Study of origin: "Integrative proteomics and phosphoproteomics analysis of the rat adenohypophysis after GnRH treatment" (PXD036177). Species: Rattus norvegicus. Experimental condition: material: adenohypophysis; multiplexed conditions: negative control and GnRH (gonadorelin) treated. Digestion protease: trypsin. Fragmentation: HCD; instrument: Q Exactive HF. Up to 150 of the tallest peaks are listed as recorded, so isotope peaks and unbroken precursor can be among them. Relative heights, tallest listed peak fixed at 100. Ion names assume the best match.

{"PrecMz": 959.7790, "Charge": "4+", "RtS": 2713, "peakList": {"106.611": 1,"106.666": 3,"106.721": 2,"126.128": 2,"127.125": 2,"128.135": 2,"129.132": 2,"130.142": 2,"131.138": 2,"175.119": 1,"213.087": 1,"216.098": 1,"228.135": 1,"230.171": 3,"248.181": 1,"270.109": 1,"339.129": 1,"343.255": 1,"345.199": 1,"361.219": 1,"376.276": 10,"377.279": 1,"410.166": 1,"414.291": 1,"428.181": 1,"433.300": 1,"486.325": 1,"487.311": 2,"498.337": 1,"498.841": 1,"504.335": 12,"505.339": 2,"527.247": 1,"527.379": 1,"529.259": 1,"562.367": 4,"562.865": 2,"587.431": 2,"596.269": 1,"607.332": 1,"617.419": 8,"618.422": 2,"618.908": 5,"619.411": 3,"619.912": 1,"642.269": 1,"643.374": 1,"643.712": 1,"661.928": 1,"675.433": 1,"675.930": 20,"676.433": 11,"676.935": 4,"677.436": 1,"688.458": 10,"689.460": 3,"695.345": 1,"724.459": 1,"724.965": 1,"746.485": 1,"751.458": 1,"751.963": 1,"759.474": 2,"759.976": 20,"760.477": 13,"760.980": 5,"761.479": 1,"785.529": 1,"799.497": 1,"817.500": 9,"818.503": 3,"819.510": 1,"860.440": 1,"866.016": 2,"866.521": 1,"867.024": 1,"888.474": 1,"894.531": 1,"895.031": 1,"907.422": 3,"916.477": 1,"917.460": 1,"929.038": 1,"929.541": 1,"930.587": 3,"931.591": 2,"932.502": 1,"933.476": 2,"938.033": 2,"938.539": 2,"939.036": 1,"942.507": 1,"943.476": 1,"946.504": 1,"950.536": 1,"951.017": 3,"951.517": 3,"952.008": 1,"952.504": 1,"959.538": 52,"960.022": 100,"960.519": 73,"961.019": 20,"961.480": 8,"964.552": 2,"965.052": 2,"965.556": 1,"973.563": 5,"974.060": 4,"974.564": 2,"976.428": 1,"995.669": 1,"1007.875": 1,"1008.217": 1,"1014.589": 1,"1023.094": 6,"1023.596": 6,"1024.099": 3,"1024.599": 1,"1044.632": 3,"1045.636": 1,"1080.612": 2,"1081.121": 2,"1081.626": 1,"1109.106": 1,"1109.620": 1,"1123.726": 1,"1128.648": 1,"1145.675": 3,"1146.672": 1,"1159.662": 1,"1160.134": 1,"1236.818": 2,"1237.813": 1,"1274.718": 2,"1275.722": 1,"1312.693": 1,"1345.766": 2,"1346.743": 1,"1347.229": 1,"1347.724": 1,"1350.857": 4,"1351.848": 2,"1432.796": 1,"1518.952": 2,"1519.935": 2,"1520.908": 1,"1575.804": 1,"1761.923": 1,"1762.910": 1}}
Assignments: 126.128 [reporter]; 127.125 [reporter]; 128.135 [reporter]; 129.132 [reporter]; 130.142 [reporter]; 131.138 [reporter]; 213.087 [int PD]; 216.098 [int TN]; 228.135 [int LN]; 230.171 [intact tag]; 270.109 [int PDG]; 376.276 [y1]; 377.279 [y1 iso1]; 428.181 [int PDGSA]; 486.325 [y2-H2O]; 487.311 [y2-NH3]; 498.337 [b5++]; 498.841 [b5++ iso1]; 504.335 [y2]; 505.339 [y2 iso1]; 527.247 [int PDGSAV]; 562.367 [b6++]; 562.865 [b6++ iso1]; 587.431 [b1]; 617.419 [y3]; 618.422 [y3 iso1]; 618.908 [b7++]; 619.411 [b7++ iso1]; 619.912 [b7++ iso2]; 675.930 [b8++]; 676.433 [b8++ iso1]; 676.935 [b8++ iso2]; 677.436 [b8++ iso3]; 688.458 [y4]; 689.460 [y4 iso1]; 724.459 [b9++]; 724.965 [b9++ iso1]; 751.458 [b10-NH3++]; 751.963 [b10-NH3++ iso1]; 759.976 [b10++]; 760.477 [b10++ iso1]; 760.980 [b10++ iso2]; 761.479 [b10++ iso3]; 785.529 [b3]; 799.497 [y5-H2O]; 817.500 [y5]; 818.503 [y5 iso1]; 819.510 [y5 iso2]; 866.016 [b12++]; 866.521 [b12++ iso1]; 867.024 [b12++ iso2]; 894.531 [b13++]; 895.031 [b13++ iso1]; 929.038 [b14-H2O++]; 929.541 [b14-H2O++ iso1]; 930.587 [y6]; 931.591 [y6 iso1]; 964.552 [b15-H2O++]; 965.052 [b15-H2O++ iso1]; 965.556 [b15-H2O++ iso2]; 973.563 [b15++]; 974.060 [b15++ iso1]; 974.564 [b15++ iso2]; 995.669 [b5]; 1014.589 [b16-NH3++]; 1023.094 [b16++]; 1023.596 [b16++ iso1]; 1024.099 [b16++ iso2]; 1024.599 [b16++ iso3]; 1044.632 [y7]; 1045.636 [y7 iso1]; 1123.726 [b6]; 1128.648 [y8-NH3]; 1145.675 [y8]; 1146.672 [y8 iso1]; 1236.818 [b7]; 1237.813 [b7 iso1]; 1274.718 [y9]; 1275.722 [y9 iso1]; 1345.766 [y10]; 1350.857 [b8]; 1432.796 [y11]; 1518.952 [b10]
Call: [TMT6plex]-K[TMT6plex]PTPIQLNPAPDGSAVNGTSSAETNLEALQK[TMT6plex], probability 99%
Modified residues: a TMT 6/10/11-plex tag on the N-terminus, a TMT 6/10/11-plex tag on K1 and a TMT 6/10/11-plex tag on K31 | Formula: C158[13C]12H282N41[15N]3O55 | Cleavages seen: 23 of 30 | Measured neutral mass: 3835.087 Da | Stretches of unproven order: P2-T3, P4-I5, P11-D12, S14-A15, N17-S20